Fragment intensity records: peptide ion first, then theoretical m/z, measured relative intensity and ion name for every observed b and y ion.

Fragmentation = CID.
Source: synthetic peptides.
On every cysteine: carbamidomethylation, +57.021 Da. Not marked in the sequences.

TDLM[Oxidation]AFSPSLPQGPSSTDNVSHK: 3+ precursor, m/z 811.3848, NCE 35
284.1717 10 <y2+>
330.1660 21 <b3+>
350.1747 6 <y6++>
371.2037 15 <y3+>
400.6985 12 <y7++>
444.2145 8 <y8++>
470.2722 11 <y4+>
477.2014 90 <b4+>
536.2569 24 <y10++>
548.2385 69 <b5+>
564.7676 59 <y11++>
584.3151 32 <y5+>
677.3233 590 <y13++>
695.3069 192 <b6+>
699.3420 28 <y6+>
733.8654 79 <y14++>
777.3813 90 <y15++>
782.3389 175 <b7+>
825.9077 607 <y16++>
869.4238 1000 <y17++>
887.4218 9 <y8+>
942.9579 692 <y18++>
966.4237 19 <b9+>
974.4537 8 <y9+>
978.4765 735 <y19++>
1071.5065 37 <y10+>
1079.5078 83 <b10+>
1108.5363 78 <y21++>
1128.5280 42 <y11+>
1143.5208 2 <b22++>
1166.0497 4 <y22++>
1256.5865 11 <y12+>
1304.6191 24 <b12+>
1353.6393 38 <y13+>
1361.6406 19 <b13+>
1545.7253 2 <b15+>

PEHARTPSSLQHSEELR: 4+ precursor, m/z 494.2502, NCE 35
175.1190 14 <y1+>
197.7714 1 <b5+++>
209.1264 23 <y3++>
218.1030 3 <b4++>
227.1026 104 <b2+>
231.4540 6 <b6+++>
257.4646 2 <y6+++>
288.2030 154 <y2+>
296.1535 22 <b5++>
300.1508 5 <y7+++>
317.1638 31 <y5++>
321.8263 7 <b9+++>
337.8455 9 <y8+++>
346.6774 23 <b6++>
364.1616 26 <b3+>
385.6932 90 <y6++>
395.2037 21 <b7++>
395.8668 13 <y10+++>
402.2072 47 <b11+++>
417.2456 56 <y3+>
428.2177 37 <y11+++>
435.1987 10 <b4+>
447.8935 147 <b12+++>
476.9041 108 <b13+++>
482.2358 122 <b9++>
506.2645 14 <y8++>
513.9340 19 <y13+++>
519.9183 45 <b14+++>
537.6130 195 <y14+++>
538.7778 36 <b10++>
546.2882 85 <y4+>
549.7805 24 <y9++>
562.9326 190 <b15+++>
583.2993 1000 <y15+++>
591.2997 9 <b5+>
593.2966 36 <y10++>
600.6272 38 <b16+++>
602.8071 244 <b11++>
626.3135 147 <y16+++>
633.3203 205 <y5+>
641.8229 54 <y11++>
671.3365 39 <b12++>
692.3468 25 <y12++>
692.3475 25 <b6+>
770.3792 56 <y6+>
770.3973 56 <y13++>
779.3738 3 <b14++>
789.4002 4 <b7+>
805.9159 3 <y14++>
843.8951 8 <b15++>
874.4454 4 <y15++>
876.4323 1 <b8+>
898.4377 13 <y7+>
900.4372 1 <b16++>
963.4643 1 <b9+>
1011.5218 1 <y8+>
1076.5483 1 <b10+>
1098.5538 1 <y9+>
1204.6069 1 <b11+>

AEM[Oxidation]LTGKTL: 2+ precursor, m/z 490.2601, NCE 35
201.0870 243 <b2+>
233.1496 813 <y2+>
260.1605 5 <y5++>
316.7025 10 <y6++>
348.1224 583 <b3+>
361.2445 128 <y3+>
374.1889 58 <b7++>
390.2202 892 <y7++>
418.2660 1000 <y4+>
424.7128 870 <b8++>
454.7415 159 <y8++>
461.2065 460 <b4+>
519.3137 961 <y5+>
562.2542 710 <b5+>
619.2756 197 <b6+>
632.3978 815 <y6+>
747.3705 920 <b7+>
779.4332 655 <y7+>
848.4182 943 <b8+>
908.4758 2 <y8+>

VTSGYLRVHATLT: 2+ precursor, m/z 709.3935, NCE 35
201.1234 1 <b2+>
233.1496 18 <y2+>
288.1554 2 <b3+>
321.1845 1 <y6++>
334.1973 10 <y3+>
345.1768 5 <b4+>
389.2163 1 <b7++>
399.2350 1 <y7++>
405.2344 38 <y4+>
438.7505 1 <b8++>
507.2800 98 <b9++>
508.2402 18 <b5+>
542.7985 277 <b10++>
565.8195 46 <y10++>
593.3224 524 <b11++>
609.3355 178 <y11++>
621.3243 15 <b6+>
641.3617 468 <y6+>
649.8644 1000 <b12++>
659.8593 79 <y12++>
777.4254 70 <b7+>
797.4628 70 <y7+>
876.4938 167 <b8+>
910.5469 83 <y8+>
1013.5527 270 <b9+>
1073.6102 22 <y9+>
1084.5898 152 <b10+>
1130.6317 22 <y10+>
1185.6375 19 <b11+>
1217.6637 54 <y11+>
1298.7216 2 <b12+>
1318.7114 3 <y12+>

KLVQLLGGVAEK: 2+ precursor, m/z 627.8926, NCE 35
242.1863 126 <b2+>
276.1554 155 <y2+>
337.1976 14 <y7++>
341.2547 154 <b3+>
347.1925 144 <y3+>
348.2444 33 <b6++>
405.2658 7 <b8++>
446.2609 37 <y4+>
454.8000 6 <b9++>
469.3133 34 <b4+>
490.3186 7 <b10++>
503.2824 93 <y5+>
507.3031 87 <y10++>
560.3038 572 <y6+>
563.8452 457 <y11++>
582.3973 166 <b5+>
673.3879 526 <y7+>
695.4814 239 <b6+>
752.5029 65 <b7+>
786.4720 409 <y8+>
809.5244 46 <b8+>
908.5928 167 <b9+>
914.5306 395 <y9+>
979.6299 334 <b10+>
1013.5990 1000 <y10+>
1108.6725 386 <b11+>
1126.6830 597 <y11+>

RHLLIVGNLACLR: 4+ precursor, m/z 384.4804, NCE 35
175.1190 13 <y1+>
204.1293 2 <b3++>
211.8114 5 <b5+++>
224.6205 75 <y3++>
244.8342 7 <b6+++>
260.1390 86 <y4++>
263.8413 1 <b7+++>
288.2030 41 <y2+>
294.1673 12 <b2+>
301.8556 11 <b8+++>
316.6811 23 <y5++>
317.2134 27 <b5++>
339.5503 302 <b9+++>
363.2293 1000 <b10+++>
373.7025 6 <y6++>
395.2583 15 <b7++>
402.2133 8 <y7++>
407.2514 9 <b3+>
416.5729 29 <b11+++>
448.2337 648 <y3+>
452.2798 506 <b8++>
454.2676 8 <b12+++>
460.2711 6 <y12+++>
508.8218 356 <b9++>
519.2708 204 <y4+>
520.3354 60 <b4+>
544.3404 66 <b10++>
621.3735 6 <y11++>
624.3557 4 <b11++>
632.3549 6 <y5+>
633.4195 8 <b5+>
689.9030 1 <y12++>
732.4879 1 <b6+>
803.4193 1 <y7+>
903.5523 2 <b8+>

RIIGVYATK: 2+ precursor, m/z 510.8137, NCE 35
147.1128 43 <y1+>
248.1605 277 <y2+>
270.1868 21 <b5++>
270.1924 21 <b2+>
291.1683 1 <y5++>
319.1976 148 <y3+>
351.7185 38 <b6++>
383.2765 54 <b3+>
387.2371 50 <b7++>
432.7631 3 <y8++>
437.7609 88 <b8++>
440.2980 54 <b4+>
482.2609 257 <y4+>
539.3664 449 <b5+>
581.3293 7 <y5+>
638.3508 53 <y6+>
702.4297 485 <b6+>
751.4349 66 <y7+>
773.4669 1000 <b7+>
864.5189 102 <y8+>
874.5145 606 <b8+>

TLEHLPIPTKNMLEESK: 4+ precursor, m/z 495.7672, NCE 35
147.1128 1 <y1+>
182.0974 1 <y3++>
215.1390 29 <b2+>
234.1448 27 <y2+>
241.1239 1 <b4++>
297.6659 10 <b5++>
303.1607 2 <y5++>
344.1816 4 <b3+>
346.1923 143 <b6++>
360.5182 1 <y9+++>
363.1874 7 <y3+>
368.6809 2 <y6++>
377.5571 1 <b10+++>
392.8691 315 <y10+++>
402.7343 259 <b7++>
425.7024 4 <y7++>
451.2607 14 <b8++>
459.2516 3 <b12+++>
462.9148 94 <y12+++>
481.2405 27 <b4+>
489.7499 9 <y8++>
492.2300 1 <y4+>
501.7846 2 <b9++>
539.9605 20 <b14+++>
540.2737 20 <y9++>
546.2958 6 <y14+++>
565.8320 9 <b10++>
582.9747 1 <b15+++>
588.8001 720 <y10++>
589.3099 1000 <y15+++>
594.3246 54 <b5+>
605.3141 22 <y5+>
611.9854 1 <b16+++>
622.8535 1 <b11++>
627.0046 22 <y16+++>
645.3421 13 <y11++>
688.3738 24 <b12++>
691.3774 63 <b6+>
693.8685 61 <y12++>
736.3546 4 <y6+>
744.9158 2 <b13++>
750.4105 4 <y13++>
804.4614 77 <b7+>
809.4371 4 <b14++>
818.9400 1 <y14++>
850.3975 4 <y7+>
901.5142 1 <b8+>
978.4924 1 <y8+>
1002.5618 1 <b9+>
1176.5929 1 <y10+>

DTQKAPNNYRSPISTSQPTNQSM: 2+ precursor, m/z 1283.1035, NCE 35
365.1489 2 <y3+>
473.2354 47 <b4+>
479.1919 17 <y4+>
544.2725 254 <b5+>
580.2396 12 <y5+>
638.3074 8 <b11++>
641.3253 13 <b6+>
677.2923 707 <y6+>
743.3759 8 <b13++>
755.3682 18 <b7+>
767.3699 4 <y14++>
786.8919 13 <b14++>
805.3509 47 <y7+>
837.4157 5 <b15++>
848.9016 7 <y15++>
869.4112 15 <b8+>
892.3829 45 <y8+>
944.9610 38 <b17++>
993.4306 48 <y9+>
993.4874 48 <b18++>
1011.4709 56 <y18++>
1032.4745 30 <b9+>
1044.0112 60 <b19++>
1046.9895 101 <y19++>
1080.4626 130 <y10+>
1101.0327 179 <b20++>
1111.0370 237 <y20++>
1165.0620 222 <b21++>
1175.0663 76 <y21++>
1188.5756 160 <b10+>
1193.5466 23 <y11+>
1208.5780 205 <b22++>
1225.5901 1000 <y22++>
1275.6077 16 <b11+>
1290.5995 30 <y12+>
1372.6604 11 <b12+>
1377.6315 85 <y13+>
1485.7445 437 <b13+>
1533.7325 139 <y14+>
1572.7765 57 <b14+>
1673.8242 83 <b15+>
1696.7959 121 <y15+>
1760.8562 72 <b16+>
1810.8389 61 <y16+>
1888.9148 782 <b17+>
1924.8817 26 <y17+>
1985.9675 8 <b18+>